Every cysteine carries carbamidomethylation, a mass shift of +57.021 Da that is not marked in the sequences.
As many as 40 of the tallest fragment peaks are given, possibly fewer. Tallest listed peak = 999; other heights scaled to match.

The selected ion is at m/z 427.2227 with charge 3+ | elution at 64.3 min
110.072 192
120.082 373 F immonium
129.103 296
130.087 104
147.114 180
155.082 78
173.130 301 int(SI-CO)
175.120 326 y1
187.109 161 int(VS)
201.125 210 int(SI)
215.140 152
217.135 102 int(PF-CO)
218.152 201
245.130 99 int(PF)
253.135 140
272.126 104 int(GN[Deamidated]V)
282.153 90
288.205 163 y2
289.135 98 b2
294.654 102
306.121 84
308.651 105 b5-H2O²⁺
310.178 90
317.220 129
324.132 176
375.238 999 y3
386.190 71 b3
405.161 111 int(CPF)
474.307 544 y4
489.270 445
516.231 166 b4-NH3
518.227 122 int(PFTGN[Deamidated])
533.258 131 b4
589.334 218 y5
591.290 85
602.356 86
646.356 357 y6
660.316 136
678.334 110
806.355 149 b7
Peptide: KCPFTGN[Deamidated]VSIR
Reliability: 99%
Not ruled out: nothing close
PTMs: deamidation on N7
Precursor error: +5.6 ppm
Intensity explained: 63%
Cleavages seen: 9 of 10
Protein match: Small ribosomal subunit protein uS17 (RPS11, P62280)
Location: 59-69
Species: Homo sapiens

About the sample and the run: The sample analysed here came from Homo sapiens. Recorded for this sample: method: Q Exactive, LC-MS/MS. Proteins were digested with trypsin. Fragment ions were generated by HCD.